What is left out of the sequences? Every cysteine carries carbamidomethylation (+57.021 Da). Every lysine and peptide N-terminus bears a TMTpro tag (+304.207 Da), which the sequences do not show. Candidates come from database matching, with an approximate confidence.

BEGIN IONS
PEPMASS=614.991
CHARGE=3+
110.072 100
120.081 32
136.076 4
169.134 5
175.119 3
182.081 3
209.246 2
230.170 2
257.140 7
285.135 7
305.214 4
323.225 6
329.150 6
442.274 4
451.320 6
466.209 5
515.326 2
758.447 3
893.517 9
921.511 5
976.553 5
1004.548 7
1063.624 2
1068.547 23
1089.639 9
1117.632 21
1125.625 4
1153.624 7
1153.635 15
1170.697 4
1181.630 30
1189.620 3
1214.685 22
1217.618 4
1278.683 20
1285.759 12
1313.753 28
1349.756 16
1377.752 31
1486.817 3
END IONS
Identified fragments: y1 at 182.081, y2 at 329.150, y3 at 466.209, b4 at 758.447, b5 at 921.511, b6 at 1068.547, b7 at 1181.630, b8 at 1278.683, b9 at 1377.752, b2-NH3 at 515.326, b6-CH4SO at 1004.548, b7-CH4SO at 1117.632, b8-CH4SO at 1214.685, b9-CH4SO at 1313.753, a5 at 893.517, a7 at 1153.635, a9 at 1349.756, internal HF-CO at 257.140, internal HF at 285.135, Imm-H at 110.072, Imm-F at 120.081, Imm-Y at 136.076, cleaved tag at 305.214
Peptide: ARPEYM[Oxidation]IPVHFY (98%)
Modifications: oxidation on M6; Chemical formula: C81[13C]7H128N18[15N]2O21S; Calculated monoisotopic mass: 1841.9459 Da; Share of listed intensity explained: 83%; Backbone bonds with an ion: 8 of 11; Order taken from the database: A1-E4

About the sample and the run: Source species: Python bivittatus. Sample conditions: material: heart ventricle tissue; mixed: pooled feeding timepoints (TMT multiplex). Peptides were produced with trypsin as the protease. What were the spectra measured on? Q Exactive HF-X. Fragments with a clear isotope pattern were recalculated as singly charged ions.